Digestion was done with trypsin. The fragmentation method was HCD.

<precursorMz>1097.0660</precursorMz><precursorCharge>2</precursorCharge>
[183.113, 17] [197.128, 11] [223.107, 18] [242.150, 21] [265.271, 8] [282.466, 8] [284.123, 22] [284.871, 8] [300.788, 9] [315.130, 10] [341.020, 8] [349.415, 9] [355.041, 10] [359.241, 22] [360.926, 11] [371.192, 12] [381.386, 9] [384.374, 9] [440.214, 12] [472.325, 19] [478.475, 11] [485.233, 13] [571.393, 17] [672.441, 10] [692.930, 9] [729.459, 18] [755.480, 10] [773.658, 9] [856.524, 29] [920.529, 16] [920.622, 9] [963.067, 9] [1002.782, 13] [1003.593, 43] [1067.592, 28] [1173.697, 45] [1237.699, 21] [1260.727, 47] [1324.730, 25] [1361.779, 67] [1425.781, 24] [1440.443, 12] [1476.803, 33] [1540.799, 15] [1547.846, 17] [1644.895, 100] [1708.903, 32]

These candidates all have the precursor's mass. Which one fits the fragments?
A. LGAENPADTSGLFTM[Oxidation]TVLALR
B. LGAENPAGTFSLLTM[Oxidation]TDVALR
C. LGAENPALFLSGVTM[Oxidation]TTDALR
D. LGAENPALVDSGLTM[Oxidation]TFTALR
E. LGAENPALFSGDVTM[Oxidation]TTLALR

Answer A: LGAENPADTSGLFTM[Oxidation]TVLALR.

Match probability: 99%
Matched peaks: b3 (242.150) | PAD internal (284.123) | AEN internal (315.130) | y3 (359.241) | b4 (371.192) | y4 (472.325) | b5 (485.233) | y5 (571.393) | y6 (672.441) | y7-CH4SO (755.480) | y8-CH4SO (856.524) | y8 (920.529) | y9-CH4SO (1003.593) | y9 (1067.592) | y11-CH4SO (1173.697) | y11 (1237.699) | y12-CH4SO (1260.727) | y12 (1324.730) | y13-CH4SO (1361.779) | y13 (1425.781) | y14-CH4SO (1476.803) | y14 (1540.799) | y15-CH4SO (1547.846) | y16-CH4SO (1644.895) | y16 (1708.903)